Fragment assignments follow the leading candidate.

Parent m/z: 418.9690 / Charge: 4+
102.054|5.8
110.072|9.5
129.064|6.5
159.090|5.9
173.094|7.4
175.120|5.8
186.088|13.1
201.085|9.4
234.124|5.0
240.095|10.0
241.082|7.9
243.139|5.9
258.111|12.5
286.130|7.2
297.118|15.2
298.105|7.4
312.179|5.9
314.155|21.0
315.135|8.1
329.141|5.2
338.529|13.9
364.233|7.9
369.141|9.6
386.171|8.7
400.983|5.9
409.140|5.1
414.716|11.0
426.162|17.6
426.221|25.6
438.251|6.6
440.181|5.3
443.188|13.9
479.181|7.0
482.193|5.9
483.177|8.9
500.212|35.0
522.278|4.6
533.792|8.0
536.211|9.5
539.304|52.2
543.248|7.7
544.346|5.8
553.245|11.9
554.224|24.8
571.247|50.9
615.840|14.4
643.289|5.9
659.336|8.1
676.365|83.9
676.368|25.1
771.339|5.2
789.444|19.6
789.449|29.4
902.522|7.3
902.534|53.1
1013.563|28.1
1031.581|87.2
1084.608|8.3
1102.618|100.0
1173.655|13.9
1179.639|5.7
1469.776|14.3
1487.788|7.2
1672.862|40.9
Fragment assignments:
175.120 → y1+
312.179 → y2+
426.221 → y3+
539.304 → y4+
676.365 → y5+
789.449 → y6+
902.534 → y7+
1031.581 → y8+
1102.618 → y9+
1173.655 → y10+
615.840 → y11++
1487.788 → y13+
186.088 → b2+
443.188 → b4+
500.212 → b5+
571.247 → b6+
771.339 → b8+
522.278 → y4-NH3+
659.336 → y5-NH3+
1013.563 → y8-H2O+
1084.608 → y9-H2O+
1469.776 → y13-H2O+
297.118 → b3-NH3+
426.162 → b4-NH3+
553.245 → b6-H2O+
554.224 → b6-NH3+
414.716 → precursor-NH3++++
1672.862 → precursor+
258.111 → internal-QE
364.233 → internal-LIH
386.171 → internal-QQE
102.054 → immonium E
110.072 → immonium H
Suggested sequence: GQQEGAAELIHLNHR [98%]
Mods: none | Elemental formula: C70H113N25O23 | Calculated mass: 1671.8441 Da | Share of listed intensity explained: 75% | Bonds covered: 12 of 14 | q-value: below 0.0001 | Residues whose order the peaks leave open: G1-Q2, Q3-E4

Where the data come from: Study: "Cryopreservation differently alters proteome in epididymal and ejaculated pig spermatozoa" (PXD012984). Species of origin: Sus scrofa domesticus. Experimental condition: material: spermatozoa. The enzyme used for digestion was trypsin. Instrument = TripleTOF 5600.